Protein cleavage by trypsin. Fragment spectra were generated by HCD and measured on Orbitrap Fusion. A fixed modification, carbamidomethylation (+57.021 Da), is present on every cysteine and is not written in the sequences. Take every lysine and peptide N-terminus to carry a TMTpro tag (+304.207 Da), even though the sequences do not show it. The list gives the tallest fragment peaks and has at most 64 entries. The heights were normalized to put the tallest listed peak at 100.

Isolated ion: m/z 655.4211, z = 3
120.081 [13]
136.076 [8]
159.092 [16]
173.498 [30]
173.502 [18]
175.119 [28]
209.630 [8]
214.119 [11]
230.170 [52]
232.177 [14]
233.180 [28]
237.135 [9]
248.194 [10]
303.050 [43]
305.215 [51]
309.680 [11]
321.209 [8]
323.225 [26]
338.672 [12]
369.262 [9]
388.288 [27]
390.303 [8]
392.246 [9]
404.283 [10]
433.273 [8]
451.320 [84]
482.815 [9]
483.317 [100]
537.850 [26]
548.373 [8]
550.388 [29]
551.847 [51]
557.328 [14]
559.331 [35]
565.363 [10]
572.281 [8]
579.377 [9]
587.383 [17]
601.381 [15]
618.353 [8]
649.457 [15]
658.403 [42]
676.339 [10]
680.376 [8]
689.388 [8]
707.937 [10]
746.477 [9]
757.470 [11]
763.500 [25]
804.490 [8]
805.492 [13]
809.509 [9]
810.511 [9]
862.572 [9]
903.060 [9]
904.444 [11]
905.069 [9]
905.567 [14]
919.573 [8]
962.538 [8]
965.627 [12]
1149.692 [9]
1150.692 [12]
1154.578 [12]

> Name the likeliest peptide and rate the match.
KLDHVNVVK (almost certain)

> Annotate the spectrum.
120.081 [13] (unassigned)
136.076 [8] (unassigned)
159.092 [16] (unassigned)
173.498 [30] (unassigned)
173.502 [18] (unassigned)
175.119 [28] (unassigned)
209.630 [8] (unassigned)
214.119 [11] (unassigned)
230.170 [52] (unassigned)
232.177 [14] (unassigned)
233.180 [28] (unassigned)
237.135 [9] (unassigned)
248.194 [10] (unassigned)
303.050 [43] (unassigned)
305.215 [51] (intact tag)
309.680 [11] (unassigned)
321.209 [8] (unassigned)
323.225 [26] (unassigned)
338.672 [12] (unassigned)
369.262 [9] (b1 2+)
388.288 [27] (unassigned)
390.303 [8] (unassigned)
392.246 [9] (unassigned)
404.283 [10] (unassigned)
433.273 [8] (unassigned)
451.320 [84] (y1)
482.815 [9] (unassigned)
483.317 [100] (b3 2+)
537.850 [26] (unassigned)
548.373 [8] (unassigned)
550.388 [29] (y2)
551.847 [51] (b4 2+)
557.328 [14] (unassigned)
559.331 [35] (unassigned)
565.363 [10] (unassigned)
572.281 [8] (unassigned)
579.377 [9] (unassigned)
587.383 [17] (unassigned)
601.381 [15] (b5 2+)
618.353 [8] (unassigned)
649.457 [15] (y3)
658.403 [42] (b6 2+)
676.339 [10] (unassigned)
680.376 [8] (unassigned)
689.388 [8] (unassigned)
707.937 [10] (b7 2+)
746.477 [9] (y4-NH3)
757.470 [11] (b8 2+)
763.500 [25] (y4)
804.490 [8] (unassigned)
805.492 [13] (unassigned)
809.509 [9] (unassigned)
810.511 [9] (unassigned)
862.572 [9] (y5)
903.060 [9] (unassigned)
904.444 [11] (unassigned)
905.069 [9] (unassigned)
905.567 [14] (unassigned)
919.573 [8] (unassigned)
962.538 [8] (unassigned)
965.627 [12] (b3)
1149.692 [9] (unassigned)
1150.692 [12] (unassigned)
1154.578 [12] (unassigned)

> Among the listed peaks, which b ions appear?
b1, b3, b4, b5, b6, b7 and b8.

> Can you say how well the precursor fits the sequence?
The m/z should be 655.4206 in theory, so the error is +0.7 ppm.

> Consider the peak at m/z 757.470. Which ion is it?
The ion observed at m/z 757.470 is b8 2+. It represents the first 8 residues (KLDHVNVV), charge 2+.